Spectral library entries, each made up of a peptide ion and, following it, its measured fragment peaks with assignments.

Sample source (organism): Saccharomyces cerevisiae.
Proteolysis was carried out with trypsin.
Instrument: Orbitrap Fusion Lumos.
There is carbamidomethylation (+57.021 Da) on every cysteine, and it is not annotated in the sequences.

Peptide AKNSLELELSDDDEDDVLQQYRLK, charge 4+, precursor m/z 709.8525
178.274 [32]
201.123 [5] <int. SL>
215.139 [6] <int. LE-CO>
243.134 [10] <int. LE>
429.741 [4]
443.237 [6] <b8²⁺>
443.739 [6] <b8²⁺ isotope>
485.781 [6]
499.779 [5] <b9²⁺>
514.298 [4] <b5>
543.295 [7] <b10²⁺>
579.362 [5] <y4>
613.618 [4] <y15³⁺>
625.331 [5] <b6-H2O>
639.346 [7] <y10²⁺>
643.341 [17] <b6>
651.312 [7] <y16³⁺>
703.868 [7] <y11²⁺>
705.599 [17] <parent-NH3⁴⁺>
705.850 [6] <parent-NH3⁴⁺ isotope>
707.419 [5] <y5>
738.414 [4] <b7-H2O>
756.423 [9] <b7>
761.380 [12] <y12²⁺>
818.894 [27] <y13²⁺>
835.478 [9] <y6>
867.455 [4] <b8-H2O>
876.407 [51] <y14²⁺>
885.467 [39] <b8>
910.918 [5] <y15-H2O²⁺>
911.917 [5]
919.923 [100] <y15²⁺>
948.561 [11] <y7>
967.958 [6] <y16-NH3²⁺>
976.465 [43] <y16²⁺>
998.552 [7] <b9>
1031.981 [8] <y17-H2O²⁺>
1040.987 [12] <y17²⁺>
1047.633 [4] <y8>
1163.658 [4]
Posterior probability: 0.99

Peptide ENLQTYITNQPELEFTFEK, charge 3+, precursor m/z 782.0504
178.274 [100]
187.144 [8]
199.108 [8] <int. PE-CO>
216.098 [14] <a2>
226.082 [10] <b2-H2O>
227.102 [11] <int. PE>
244.093 [8] <b2>
339.166 [11] <b3-H2O>
344.157 [12] <int. TNQ>
430.165 [6]
450.198 [7]
457.239 [8] <y7²⁺>
469.230 [12] <int. PELE>
524.271 [13] <y4>
561.278 [9] <y9-H2O²⁺>
568.272 [10] <b5-H2O>
570.285 [38] <y9²⁺>
586.283 [7] <b5>
603.796 [13]
671.341 [13] <y5>
704.324 [7]
733.347 [9] <y12-NH3²⁺>
742.361 [6]
798.403 [10] <y13²⁺>
800.384 [20] <y6>
834.307 [9]
862.433 [7] <b7>
913.465 [10] <y7>
1022.454 [7]
1024.499 [7] <y8-H2O>
1043.514 [7]
1063.906 [7]
1139.563 [96] <y9>
1206.580 [10]
1251.601 [6]
1284.623 [7] <b11-H2O>
1553.464 [7]
1588.902 [6]
1656.546 [7]
1698.506 [7]
Posterior probability: 0.99

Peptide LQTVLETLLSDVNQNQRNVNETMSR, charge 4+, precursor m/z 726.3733
178.272 [31]
178.278 [26]
199.180 [7]
242.150 [10] <b2>
243.134 [5] <int. LE>
281.051 [7]
299.061 [13]
343.197 [5] <b3>
384.218 [6]
440.760 [8]
449.765 [6]
504.108 [6]
506.307 [6]
639.370 [5]
668.987 [7] <y17³⁺>
674.822 [8] <y11²⁺>
684.393 [6] <b6>
722.118 [9] <parent-NH3⁴⁺>
722.370 [7] <parent-NH3⁴⁺ isotope>
723.055 [5]
737.325 [12] <y6>
738.852 [11] <y12²⁺>
767.429 [13] <b7-H2O>
785.441 [10] <b7>
795.873 [40] <y13²⁺>
845.407 [24] <y14²⁺>
880.515 [11] <b8-H2O>
882.435 [5]
898.524 [11] <b8>
902.920 [24] <y15²⁺>
911.456 [5]
937.926 [14] <y16-NH3²⁺>
946.437 [100] <y16²⁺>
975.477 [10]
975.975 [22]
993.972 [7] <y17-H2O²⁺>
994.467 [9] <y17-NH3²⁺>
1002.979 [35] <y17²⁺>
1003.480 [50] <y17²⁺ isotope>
1110.042 [5] <y19²⁺>
Posterior probability: 0.99